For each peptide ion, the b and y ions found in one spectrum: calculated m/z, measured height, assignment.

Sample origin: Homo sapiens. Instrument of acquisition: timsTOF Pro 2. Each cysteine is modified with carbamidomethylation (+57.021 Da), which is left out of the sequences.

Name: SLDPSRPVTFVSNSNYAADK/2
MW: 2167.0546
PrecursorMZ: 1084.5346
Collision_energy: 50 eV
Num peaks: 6
404.214 60 y4
656.336 79 b6
681.320 38 y6
753.389 100 b7
953.505 30 b9
1199.642 72 b11

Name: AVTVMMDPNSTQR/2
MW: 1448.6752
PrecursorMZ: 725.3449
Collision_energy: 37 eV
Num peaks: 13
272.160 20 b3
303.178 4 y2
371.229 13 b4
404.225 18 y3
491.257 13 y4
502.269 4 b5
605.300 11 y5
633.310 8 b6
702.353 52 y6
817.380 100 y7
948.420 21 y8
1079.461 15 y9
1178.529 9 y10

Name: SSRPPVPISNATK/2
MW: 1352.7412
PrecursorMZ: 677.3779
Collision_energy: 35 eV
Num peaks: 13
248.160 63 y2
331.172 100 b3
428.225 54 b4
433.241 73 y4
520.273 38 y5
624.346 76 b6
730.409 44 y7
834.483 39 b8
921.515 56 b9
926.531 63 y9
1023.583 82 y10
1035.558 49 b10
1106.595 55 b11

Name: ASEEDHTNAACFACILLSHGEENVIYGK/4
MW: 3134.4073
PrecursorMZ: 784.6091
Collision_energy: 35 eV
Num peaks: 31
367.198 64 y3
417.162 58 b4
442.673 52 b8++
476.243 52 y8++
478.191 40 b9++
480.282 45 y4
513.710 74 b10++
532.189 22 b5
579.350 41 y5
593.725 36 b11++
616.799 43 y11++
667.259 58 b12++
669.247 53 b6
673.341 55 y12++
729.883 39 y13++
770.295 58 b7
782.793 23 b14++
786.425 30 y14++
866.440 93 y15++
884.338 29 b8
901.959 100 y16++
951.478 39 y8
955.375 39 b9
975.493 60 y17++
1008.500 28 y9
1026.412 45 b10
1055.508 32 y18++
1186.443 30 b11
1232.591 13 y11
1345.675 29 y12
1404.548 17 b13

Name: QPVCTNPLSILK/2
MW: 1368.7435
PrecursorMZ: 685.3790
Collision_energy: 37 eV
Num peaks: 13
260.197 71 y2
325.187 64 b3
373.281 64 y3
460.313 73 y4
573.397 29 y5
586.265 52 b5
670.450 73 y6
700.308 100 b6
784.493 34 y7
885.540 26 y8
910.445 40 b8
1045.571 36 y9
1144.639 23 y10